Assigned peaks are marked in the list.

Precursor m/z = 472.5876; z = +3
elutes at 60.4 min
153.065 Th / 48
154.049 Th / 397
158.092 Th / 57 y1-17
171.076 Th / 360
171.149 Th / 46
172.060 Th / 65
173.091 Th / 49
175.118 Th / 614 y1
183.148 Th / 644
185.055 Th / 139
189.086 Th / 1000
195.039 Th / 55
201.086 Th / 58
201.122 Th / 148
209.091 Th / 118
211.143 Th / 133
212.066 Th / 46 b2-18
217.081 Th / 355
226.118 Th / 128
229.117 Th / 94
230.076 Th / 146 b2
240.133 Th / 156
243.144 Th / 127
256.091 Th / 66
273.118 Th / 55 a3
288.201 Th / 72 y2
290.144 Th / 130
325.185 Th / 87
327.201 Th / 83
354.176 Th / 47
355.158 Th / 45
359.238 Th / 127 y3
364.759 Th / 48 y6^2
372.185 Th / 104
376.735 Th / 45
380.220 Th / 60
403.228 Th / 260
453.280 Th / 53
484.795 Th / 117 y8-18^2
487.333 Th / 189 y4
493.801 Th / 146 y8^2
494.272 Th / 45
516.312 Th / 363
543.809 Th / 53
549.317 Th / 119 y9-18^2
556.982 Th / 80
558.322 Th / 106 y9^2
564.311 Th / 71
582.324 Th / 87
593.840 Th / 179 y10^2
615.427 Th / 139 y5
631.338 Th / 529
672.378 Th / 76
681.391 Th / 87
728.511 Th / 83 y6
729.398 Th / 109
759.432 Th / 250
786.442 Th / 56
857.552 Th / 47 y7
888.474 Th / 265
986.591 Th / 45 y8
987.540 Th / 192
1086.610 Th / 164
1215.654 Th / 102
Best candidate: DNAEEELKKALR
Conf.: 0.99
PTMs: none; Formula: C59H102N18O22; Monoisotopic mass: 1414.7416 Da; Precursor mass error: -0.4 ppm; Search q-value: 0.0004; Source protein: Non-muscle myosin II heavy chain (Q8SWQ7); Residues: 1389-1400; Observed mass: 1414.741 Da

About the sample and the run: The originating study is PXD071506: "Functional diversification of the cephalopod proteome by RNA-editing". Species listed for the study: Homo sapiens and Doryteuthis pealeii. The study examines how extensive ADAR-mediated RNA editing (protein recoding) in the squid Doryteuthis pealeii reshapes the proteome, covering protein abundance, stability, subcellular localization, post-translational modifications and enzyme activity. It uses multi-protease abundance proteomics, phosphoproteomics and solvent-shift assays, with follow-up functional work on edited variants of the E3 ligase MARCHF5. Proteolysis was carried out with trypsin. Data were collected with HCD fragmentation on Orbitrap Exploris 480.